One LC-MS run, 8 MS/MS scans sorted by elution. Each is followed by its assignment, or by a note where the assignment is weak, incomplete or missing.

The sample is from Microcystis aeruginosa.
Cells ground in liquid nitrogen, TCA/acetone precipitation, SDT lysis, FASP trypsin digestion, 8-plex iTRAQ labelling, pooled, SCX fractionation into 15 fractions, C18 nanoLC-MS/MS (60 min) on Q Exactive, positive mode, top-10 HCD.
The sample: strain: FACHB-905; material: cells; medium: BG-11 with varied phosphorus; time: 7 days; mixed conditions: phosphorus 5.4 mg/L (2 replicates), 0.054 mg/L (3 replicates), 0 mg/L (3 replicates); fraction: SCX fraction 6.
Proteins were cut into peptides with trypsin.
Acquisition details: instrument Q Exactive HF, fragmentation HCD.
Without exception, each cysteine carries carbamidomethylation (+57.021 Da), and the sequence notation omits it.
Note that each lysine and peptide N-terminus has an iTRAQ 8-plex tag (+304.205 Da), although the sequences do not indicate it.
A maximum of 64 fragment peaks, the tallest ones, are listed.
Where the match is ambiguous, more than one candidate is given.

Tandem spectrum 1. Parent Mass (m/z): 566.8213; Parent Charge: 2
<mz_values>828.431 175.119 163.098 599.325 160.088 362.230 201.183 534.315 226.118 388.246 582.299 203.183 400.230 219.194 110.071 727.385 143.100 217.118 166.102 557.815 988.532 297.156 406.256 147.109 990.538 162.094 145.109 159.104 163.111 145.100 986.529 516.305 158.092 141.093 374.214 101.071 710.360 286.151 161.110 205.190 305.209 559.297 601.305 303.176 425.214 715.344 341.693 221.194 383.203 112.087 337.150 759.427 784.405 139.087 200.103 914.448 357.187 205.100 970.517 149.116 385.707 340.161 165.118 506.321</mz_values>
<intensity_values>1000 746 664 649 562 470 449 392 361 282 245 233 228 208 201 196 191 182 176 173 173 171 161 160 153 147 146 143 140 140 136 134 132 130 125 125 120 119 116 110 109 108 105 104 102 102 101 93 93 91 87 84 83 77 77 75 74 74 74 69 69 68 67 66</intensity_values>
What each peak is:
175.119: y(1)
303.176: y(2)
374.214: y(3)
599.325: y(5)
727.385: y(6)
406.256: b(1)
534.315: b(2)
759.427: b(4)
158.092: y(1)-NH3
286.151: y(2)-NH3
357.187: y(3)-NH3
582.299: y(5)-NH3
710.360: y(6)-NH3
516.305: b(2)-H2O
506.321: a(2)
557.815: precursor-H2O++
297.156: internal PQA
425.214: internal QPQA
101.071: Imm-Q
112.087: Imm-R-NH3
Best hit: TQPQAQR
Assignment confidence: moderate, 75%

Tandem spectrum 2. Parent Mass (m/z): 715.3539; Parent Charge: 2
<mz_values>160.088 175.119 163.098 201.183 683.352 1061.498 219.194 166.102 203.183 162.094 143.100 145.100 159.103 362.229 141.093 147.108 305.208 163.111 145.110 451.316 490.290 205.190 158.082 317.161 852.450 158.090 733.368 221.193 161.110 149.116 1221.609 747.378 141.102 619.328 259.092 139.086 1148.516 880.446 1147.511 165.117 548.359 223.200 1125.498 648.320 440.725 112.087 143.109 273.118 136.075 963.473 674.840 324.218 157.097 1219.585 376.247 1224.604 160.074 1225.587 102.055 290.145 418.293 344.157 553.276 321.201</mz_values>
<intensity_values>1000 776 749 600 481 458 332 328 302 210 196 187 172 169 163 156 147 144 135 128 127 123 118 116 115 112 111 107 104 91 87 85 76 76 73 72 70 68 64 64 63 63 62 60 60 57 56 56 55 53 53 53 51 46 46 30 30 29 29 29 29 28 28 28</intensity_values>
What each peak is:
175.119: y(1)
290.145: y(2)
362.229: b(1)
490.290: b(2)
619.328: b(3)
733.368: b(4)
880.446: b(5)
158.090: y(1)-NH3
273.118: y(2)-NH3
747.378: y(6)-CH4SO
963.473: b(6)-CH4SO
852.450: a(5)
683.352: precursor-CH4SO++
102.055: Imm-E
112.087: Imm-R-NH3
305.208: tag ion
Best hit: GQENFM(ox)LDR
Assignment confidence: high, 90%
Modified residues: oxidation on M6 | Theoretical neutral mass: 1428.6974 Da | Bonds covered: 7 of 8 | Protein match: Zinc-ribbon domain-containing protein (MAE_54080, B0JGG4) | Organism: Microcystis aeruginosa | Stretches of unproven order: M6-L7

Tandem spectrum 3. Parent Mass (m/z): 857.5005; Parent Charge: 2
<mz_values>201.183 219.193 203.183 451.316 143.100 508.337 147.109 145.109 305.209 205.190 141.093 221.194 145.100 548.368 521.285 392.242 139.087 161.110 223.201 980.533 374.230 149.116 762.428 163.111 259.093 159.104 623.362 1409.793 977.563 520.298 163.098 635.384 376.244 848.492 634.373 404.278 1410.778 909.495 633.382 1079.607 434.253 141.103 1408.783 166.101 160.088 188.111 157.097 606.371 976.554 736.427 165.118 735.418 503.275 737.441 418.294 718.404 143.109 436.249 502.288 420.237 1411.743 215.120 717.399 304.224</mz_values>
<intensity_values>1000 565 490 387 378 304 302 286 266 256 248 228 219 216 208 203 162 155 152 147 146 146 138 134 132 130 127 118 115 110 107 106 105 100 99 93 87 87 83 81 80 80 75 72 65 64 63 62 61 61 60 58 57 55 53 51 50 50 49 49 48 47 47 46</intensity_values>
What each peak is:
451.316: y(1)
548.368: y(2)
392.242: b(1)
520.298: b(2)
633.382: b(3)
762.428: b(4)
909.495: b(5)
980.533: b(6)
1079.607: b(7)
502.288: b(2)-H2O
503.275: b(2)-NH3
848.492: precursor-H2O++
305.209: tag ion
Best hit: SQLEFAVSPK
Assignment confidence: very high, 98%
Modified residues: only the fixed ones | Theoretical neutral mass: 1712.9922 Da | Bonds covered: 9 of 9 | Protein match: Peptidase A2 domain-containing protein (MAE_40420, B0JQZ5) | Organism: Microcystis aeruginosa | Stretches of unproven order: none

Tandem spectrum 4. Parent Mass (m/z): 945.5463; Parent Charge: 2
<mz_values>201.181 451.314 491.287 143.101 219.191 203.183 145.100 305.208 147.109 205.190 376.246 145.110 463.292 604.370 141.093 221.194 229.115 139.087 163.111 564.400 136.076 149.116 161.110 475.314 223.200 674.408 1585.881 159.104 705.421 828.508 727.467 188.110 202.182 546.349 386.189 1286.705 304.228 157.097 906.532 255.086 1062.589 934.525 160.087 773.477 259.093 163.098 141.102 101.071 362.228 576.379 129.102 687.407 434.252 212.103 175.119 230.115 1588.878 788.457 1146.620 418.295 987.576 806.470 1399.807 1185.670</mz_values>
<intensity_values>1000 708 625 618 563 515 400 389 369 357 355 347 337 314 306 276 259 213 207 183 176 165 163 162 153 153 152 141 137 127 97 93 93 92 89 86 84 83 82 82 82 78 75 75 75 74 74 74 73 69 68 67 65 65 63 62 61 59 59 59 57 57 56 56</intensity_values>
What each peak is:
451.314: y(1)
564.400: y(2)
727.467: y(3)
828.508: y(4)
1185.670: y(7)
1286.705: y(8)
1399.807: y(9)
491.287: b(1)
604.370: b(2)
705.421: b(3)
806.470: b(4)
934.525: b(5)
1062.589: b(6)
687.407: b(3)-H2O
788.457: b(4)-H2O
1146.620: b(7)-NH3
463.292: a(1)
576.379: a(2)
906.532: a(5)
101.071: Imm-Q
136.076: Imm-Y
Best hit: WLTTQQTYLK
Assignment confidence: very high, 99%
Modified residues: only the fixed ones | Theoretical neutral mass: 1889.0872 Da | Bonds covered: 9 of 9 | Protein match: Glycogen phosphorylase (MAE_04570, B0JNB5) | Organism: Microcystis aeruginosa | Stretches of unproven order: none

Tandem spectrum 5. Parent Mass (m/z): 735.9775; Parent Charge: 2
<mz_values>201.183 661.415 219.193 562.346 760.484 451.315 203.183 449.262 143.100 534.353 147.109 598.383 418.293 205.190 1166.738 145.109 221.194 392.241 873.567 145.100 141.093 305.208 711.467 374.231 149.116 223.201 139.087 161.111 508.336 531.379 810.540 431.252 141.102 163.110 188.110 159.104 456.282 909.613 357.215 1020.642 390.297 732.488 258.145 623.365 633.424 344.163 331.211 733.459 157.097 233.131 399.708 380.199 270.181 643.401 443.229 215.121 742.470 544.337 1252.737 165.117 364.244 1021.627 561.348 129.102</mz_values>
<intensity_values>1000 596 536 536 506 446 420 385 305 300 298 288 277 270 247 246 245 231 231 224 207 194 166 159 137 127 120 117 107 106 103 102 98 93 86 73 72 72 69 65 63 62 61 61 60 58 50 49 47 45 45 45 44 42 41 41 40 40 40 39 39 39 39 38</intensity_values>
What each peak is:
451.315: y(1)
598.383: y(2)
711.467: y(3)
810.540: y(4)
909.613: y(5)
392.241: b(1)
449.262: b(2)
562.346: b(3)
661.415: b(4)
760.484: b(5)
873.567: b(6)
1020.642: b(7)
431.252: b(2)-H2O
544.337: b(3)-H2O
643.401: b(4)-H2O
742.470: b(5)-H2O
364.244: a(1)
534.353: a(3)
633.424: a(4)
732.488: a(5)
270.181: internal GIV
305.208: tag ion
Best hit: SGIVVIFK
Assignment confidence: very high, 99%
Modified residues: only the fixed ones | Theoretical neutral mass: 1469.9431 Da | Bonds covered: 7 of 7 | Protein match: Glucose-1-phosphate adenylyltransferase (glgC, B0JJI5) | Organism: Microcystis aeruginosa | Stretches of unproven order: none

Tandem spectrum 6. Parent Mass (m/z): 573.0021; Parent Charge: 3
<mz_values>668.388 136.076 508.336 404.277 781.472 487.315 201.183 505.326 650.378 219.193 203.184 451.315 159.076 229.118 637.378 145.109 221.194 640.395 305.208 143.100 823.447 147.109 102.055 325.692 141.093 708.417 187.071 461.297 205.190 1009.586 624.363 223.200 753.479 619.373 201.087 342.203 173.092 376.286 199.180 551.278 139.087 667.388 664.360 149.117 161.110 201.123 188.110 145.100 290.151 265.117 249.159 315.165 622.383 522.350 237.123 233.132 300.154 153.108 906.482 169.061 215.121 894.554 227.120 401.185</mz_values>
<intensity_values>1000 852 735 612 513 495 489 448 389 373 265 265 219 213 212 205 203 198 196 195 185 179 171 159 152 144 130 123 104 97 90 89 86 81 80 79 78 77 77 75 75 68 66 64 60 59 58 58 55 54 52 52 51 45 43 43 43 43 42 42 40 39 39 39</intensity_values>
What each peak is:
451.315: y(1)
637.378: y(3)
505.326: b(2)
668.388: b(3)
781.472: b(4)
894.554: b(5)
619.373: y(3)-H2O
487.315: b(2)-H2O
650.378: b(3)-H2O
640.395: a(3)
753.479: a(4)
159.076: internal GE-CO
169.061: internal GE-H2O
187.071: internal GE
102.055: Imm-E
136.076: Imm-Y
305.208: tag ion
Best hit: LSYILWGEK
Assignment confidence: moderate, 70%
Alternative assignments: LSYILWEGK - very low, 10%

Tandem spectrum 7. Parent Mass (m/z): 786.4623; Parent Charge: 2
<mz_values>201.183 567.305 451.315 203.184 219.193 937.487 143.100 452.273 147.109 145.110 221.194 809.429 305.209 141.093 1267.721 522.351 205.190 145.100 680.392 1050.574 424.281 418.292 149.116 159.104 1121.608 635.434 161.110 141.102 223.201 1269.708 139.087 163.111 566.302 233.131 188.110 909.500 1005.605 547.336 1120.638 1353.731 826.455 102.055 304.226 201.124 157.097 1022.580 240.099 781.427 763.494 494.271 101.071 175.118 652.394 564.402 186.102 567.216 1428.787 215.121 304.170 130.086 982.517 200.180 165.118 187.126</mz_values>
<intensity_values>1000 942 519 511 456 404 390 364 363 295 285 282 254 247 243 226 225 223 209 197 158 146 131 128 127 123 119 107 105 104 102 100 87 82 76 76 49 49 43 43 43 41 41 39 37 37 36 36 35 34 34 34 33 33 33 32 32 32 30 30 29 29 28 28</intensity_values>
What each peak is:
451.315: y(1)
522.351: y(2)
635.434: y(3)
763.494: y(4)
1120.638: y(7)
452.273: b(1)
567.305: b(2)
680.392: b(3)
809.429: b(4)
937.487: b(5)
1050.574: b(6)
1121.608: b(7)
424.281: a(1)
652.394: a(3)
1022.580: a(6)
101.071: Imm-Q
102.055: Imm-E
305.209: tag ion
Best hit: FDLEQLAK
Assignment confidence: very high, 99%
Modified residues: only the fixed ones | Theoretical neutral mass: 1570.9180 Da | Bonds covered: 7 of 7 | Protein match: Uncharacterized AAA domain-containing protein ycf46 (MAE_26800, B0JIK4) | Organism: Microcystis aeruginosa | Stretches of unproven order: none

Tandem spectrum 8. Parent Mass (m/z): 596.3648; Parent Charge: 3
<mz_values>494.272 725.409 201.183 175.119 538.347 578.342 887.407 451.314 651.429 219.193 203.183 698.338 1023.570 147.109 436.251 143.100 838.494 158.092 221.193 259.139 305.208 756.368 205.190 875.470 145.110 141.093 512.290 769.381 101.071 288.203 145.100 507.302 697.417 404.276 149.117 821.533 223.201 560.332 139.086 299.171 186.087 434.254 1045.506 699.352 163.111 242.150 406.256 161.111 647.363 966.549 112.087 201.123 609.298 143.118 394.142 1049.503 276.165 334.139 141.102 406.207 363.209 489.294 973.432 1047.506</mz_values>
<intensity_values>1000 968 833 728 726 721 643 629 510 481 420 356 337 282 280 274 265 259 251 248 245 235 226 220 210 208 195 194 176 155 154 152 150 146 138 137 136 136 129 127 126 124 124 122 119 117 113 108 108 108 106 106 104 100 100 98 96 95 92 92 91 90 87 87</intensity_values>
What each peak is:
451.314: y(1)
538.347: y(2)
651.429: y(3)
821.533: y(5)
406.256: b(1)
507.302: b(2)
578.342: b(3)
725.409: b(4)
838.494: b(5)
966.549: b(6)
1023.570: b(7)
489.294: b(2)-H2O
560.332: b(3)-H2O
697.417: a(4)
299.171: internal LQG
101.071: Imm-Q
305.208: tag ion
Best hit: TTAFLQGILSK
Assignment confidence: very high, 99%
Modified residues: only the fixed ones | Theoretical neutral mass: 1786.0814 Da | Bonds covered: 10 of 10 | Protein match: Putative N-acetylmannosamine-6-phosphate 2-epimerase (nanE, B0JUS7) | Organism: Microcystis aeruginosa | Stretches of unproven order: none